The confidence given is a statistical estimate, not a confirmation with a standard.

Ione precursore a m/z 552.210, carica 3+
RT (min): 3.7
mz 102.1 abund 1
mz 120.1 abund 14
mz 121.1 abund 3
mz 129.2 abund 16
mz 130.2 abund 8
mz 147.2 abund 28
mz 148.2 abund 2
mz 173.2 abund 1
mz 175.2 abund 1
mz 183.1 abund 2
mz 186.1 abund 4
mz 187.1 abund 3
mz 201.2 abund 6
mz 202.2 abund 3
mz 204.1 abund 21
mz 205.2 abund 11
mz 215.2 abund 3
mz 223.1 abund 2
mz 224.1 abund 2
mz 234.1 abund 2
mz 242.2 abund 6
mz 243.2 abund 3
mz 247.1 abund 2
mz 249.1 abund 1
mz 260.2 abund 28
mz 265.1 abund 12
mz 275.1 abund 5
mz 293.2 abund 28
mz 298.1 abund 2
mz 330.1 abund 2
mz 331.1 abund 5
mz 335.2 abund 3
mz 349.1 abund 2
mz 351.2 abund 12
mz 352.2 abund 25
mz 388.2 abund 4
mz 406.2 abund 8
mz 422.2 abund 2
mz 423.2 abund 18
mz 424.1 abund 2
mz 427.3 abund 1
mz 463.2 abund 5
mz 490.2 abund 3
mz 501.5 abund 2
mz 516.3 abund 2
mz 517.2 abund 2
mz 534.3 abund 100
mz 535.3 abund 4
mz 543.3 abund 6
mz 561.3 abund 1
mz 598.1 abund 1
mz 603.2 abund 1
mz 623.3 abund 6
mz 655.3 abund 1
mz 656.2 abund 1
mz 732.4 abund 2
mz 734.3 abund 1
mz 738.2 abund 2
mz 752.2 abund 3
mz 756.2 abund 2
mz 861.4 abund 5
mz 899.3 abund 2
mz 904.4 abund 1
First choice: C(cam)HEGNGTFEC(cam)GAC(cam)R (0.90)
Modifications: carbamidomethylation on C1, carbamidomethylation on C10 and carbamidomethylation on C13
Monoisotopic mass: 1653.6082 Da
Explained intensity: 10%
Order not shown by the fragments: C1-F8, C13-R14
Peak labels:
- y2, 335.2
- y3, 406.2
- y4, 463.2
- y5, 623.3
- y6, 752.2
- y3-H2O, 388.2
- Imm-F, 120.1

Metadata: Spectral libraries for DIA and PRM assays of viral proteins were also generated. Digestion enzyme: trypsin. Data were collected on Orbitrap Fusion Lumos. Expect fragment mass errors of up to 0.5 m/z.